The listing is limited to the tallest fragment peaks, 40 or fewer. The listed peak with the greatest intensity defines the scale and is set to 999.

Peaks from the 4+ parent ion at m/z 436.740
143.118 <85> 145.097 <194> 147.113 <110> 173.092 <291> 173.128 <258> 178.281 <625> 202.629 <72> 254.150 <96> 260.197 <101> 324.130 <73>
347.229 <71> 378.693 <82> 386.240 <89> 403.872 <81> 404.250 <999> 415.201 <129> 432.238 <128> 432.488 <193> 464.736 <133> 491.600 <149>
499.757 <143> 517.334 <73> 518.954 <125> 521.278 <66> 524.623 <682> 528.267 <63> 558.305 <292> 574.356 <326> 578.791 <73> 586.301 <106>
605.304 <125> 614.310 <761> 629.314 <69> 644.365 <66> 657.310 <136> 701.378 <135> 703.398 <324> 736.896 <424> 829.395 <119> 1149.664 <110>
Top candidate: ATVADHPHVLEGIGSLK (confidence 99%)
Mods: none
Elemental formula: C77H126N22O24
Cleavages seen: 14 of 16
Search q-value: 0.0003
Source protein: Putative phosphatase YkrA (ykrA, Q45494)
Protein positions: 111-127
Taxon: Bacillus subtilis
Neutral mass: 1742.931 Da
Marked peaks: y4 = 404.250, b12++ = 614.310, y15+++ = 524.623, y14++ = 736.896, y6 = 574.356, y7 = 703.398, y16+++ = 558.305, b2 = 173.092, a2 = 145.097, precursor-NH3++++ = 432.488, y14+++ = 491.600, y13++ = 701.378, b9++ = 464.736, b8++ = 415.201, precursor-H2O++++ = 432.238, b12-H2O++ = 605.304, b8 = 829.395, y11 = 1149.664, y1 = 147.113, y2 = 260.197, b3-H2O = 254.150, y4-H2O = 386.240, y5 = 517.334, internal ADH = 324.130, y4++ = 202.629, y3 = 347.229, b10++ = 521.278

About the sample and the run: Sampled organism(s): Bacillus subtilis subsp. subtilis str. 168. Cells crosslinked in suspension with DSSO, lysed; soluble proteome fractionated by protein SEC into pools; tryptic digestion; crosslinked peptides enriched by SCX and separated by peptide SEC; Orbitrap Fusion Lumos or Q Exactive HF LC-MS/MS. Experimental condition: strain: 168; material: cells, soluble proteome; treatment: in-cell crosslinking with DSSO; extract: crosslinked peptides enriched by cation exchange and size exclusion chromatography. For digestion, trypsin was used. Which instrument? Orbitrap Fusion Lumos.